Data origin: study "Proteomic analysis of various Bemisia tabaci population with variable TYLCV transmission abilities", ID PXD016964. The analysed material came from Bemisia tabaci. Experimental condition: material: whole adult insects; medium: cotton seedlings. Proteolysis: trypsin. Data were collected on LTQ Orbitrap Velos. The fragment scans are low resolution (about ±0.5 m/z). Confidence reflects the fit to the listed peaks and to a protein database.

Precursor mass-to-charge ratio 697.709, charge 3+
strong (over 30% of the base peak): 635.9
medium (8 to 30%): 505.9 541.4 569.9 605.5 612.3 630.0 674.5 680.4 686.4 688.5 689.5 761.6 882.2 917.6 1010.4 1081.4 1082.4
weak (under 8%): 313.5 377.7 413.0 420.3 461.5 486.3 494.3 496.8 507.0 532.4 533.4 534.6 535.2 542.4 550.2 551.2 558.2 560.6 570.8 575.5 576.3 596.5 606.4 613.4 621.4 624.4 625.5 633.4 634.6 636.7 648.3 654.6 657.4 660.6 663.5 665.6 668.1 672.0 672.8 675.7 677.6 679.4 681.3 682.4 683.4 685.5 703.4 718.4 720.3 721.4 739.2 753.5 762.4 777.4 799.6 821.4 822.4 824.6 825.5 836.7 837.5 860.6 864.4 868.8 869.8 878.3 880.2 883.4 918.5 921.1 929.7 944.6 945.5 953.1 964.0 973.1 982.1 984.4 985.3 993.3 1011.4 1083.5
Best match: ADAPSKPSKKPYTPEFLSK
Chance of being right: 0.99
Alternative assignments: none found
Chemical formula: C96H151N23O29
Matched intensity: 48%
Bonds covered: 8 of 18
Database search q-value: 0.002
Protein: Circadian clock-controlled protein (BEMITA_LOCUS5118, A0A9P0A9L7)
Residues: 23-41
Precursor neutral mass: 2090.105 Da
Order not shown by the fragments: A1-A3, P4-K6, P7-K9, P14-E15, F16-K19
Labelled peaks: y4 (494.3), b10++ (505.9), y9++ (541.4), y10++ (605.5), y16+++ (612.3), b12++ (635.9), b13++ (686.4), y6 (720.3), y6 isotope (721.4), y13++ (761.6), y7 (821.4), y7 isotope (822.4), b9 (882.2), b9 isotope (883.4), y16++ (917.6), y8 (984.4), y8 isotope (985.3), b10 or y18++ (1010.4), y9 (1081.4), y9 isotope (1082.4)